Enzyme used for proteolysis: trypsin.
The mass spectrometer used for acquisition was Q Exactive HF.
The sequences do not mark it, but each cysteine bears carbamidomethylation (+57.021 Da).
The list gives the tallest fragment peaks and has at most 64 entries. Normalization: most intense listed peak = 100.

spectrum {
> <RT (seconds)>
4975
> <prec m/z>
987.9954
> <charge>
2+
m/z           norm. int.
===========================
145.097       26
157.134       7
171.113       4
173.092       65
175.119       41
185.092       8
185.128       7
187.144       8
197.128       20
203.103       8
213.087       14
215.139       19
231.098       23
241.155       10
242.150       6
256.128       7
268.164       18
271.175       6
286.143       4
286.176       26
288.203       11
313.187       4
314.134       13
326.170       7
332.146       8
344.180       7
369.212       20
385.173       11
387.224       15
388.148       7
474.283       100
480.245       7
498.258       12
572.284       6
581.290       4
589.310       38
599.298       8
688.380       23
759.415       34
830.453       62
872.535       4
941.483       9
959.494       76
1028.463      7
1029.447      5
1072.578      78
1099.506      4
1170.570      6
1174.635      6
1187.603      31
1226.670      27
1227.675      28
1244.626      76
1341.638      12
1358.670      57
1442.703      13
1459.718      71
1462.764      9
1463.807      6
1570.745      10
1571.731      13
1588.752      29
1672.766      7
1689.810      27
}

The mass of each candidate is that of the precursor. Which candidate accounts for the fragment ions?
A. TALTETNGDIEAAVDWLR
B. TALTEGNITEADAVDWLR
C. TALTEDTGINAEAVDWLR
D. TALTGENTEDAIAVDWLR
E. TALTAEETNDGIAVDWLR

A
Match counts for b and y ions: 18 for A, 12 for B, 13 for C, 12 for D and 11 for E.

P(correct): 0.99
Peaks accounted for:
175.119 → y1 +R
288.203 → y2 +L
474.283 → y3 +W
589.310 → y4 +D
688.380 → y5 +V
759.415 → y6 +A
830.453 → y7 +A
959.494 → y8 +E
1072.578 → y9 +I
1187.603 → y10 +D
1244.626 → y11 +G
1358.670 → y12 +N
1459.718 → y13 +T
1588.752 → y14 +E
1689.810 → y15 +T
173.092 → b2 +TA
286.176 → b3 +L
387.224 → b4 +T
271.175 → y2-NH3
572.284 → y4-NH3
941.483 → y8-H2O
1170.570 → y10-NH3
1341.638 → y12-NH3
1442.703 → y13-NH3
1570.745 → y14-H2O
1571.731 → y14-NH3
268.164 → b3-H2O
369.212 → b4-H2O
498.258 → b5-H2O
599.298 → b6-H2O
145.097 → a2
157.134 → int AL-CO
171.113 → int AV
185.128 → int AL
187.144 → int LT-CO
197.128 → int LT-H2O
203.103 → int TE-CO
213.087 → int TE-H2O
215.139 → int LT
231.098 → int TE
242.150 → int AAV
314.134 → int TET-H2O
326.170 → int LTE-H2O
332.146 → int TET
344.180 → int LTE
388.148 → int TNGD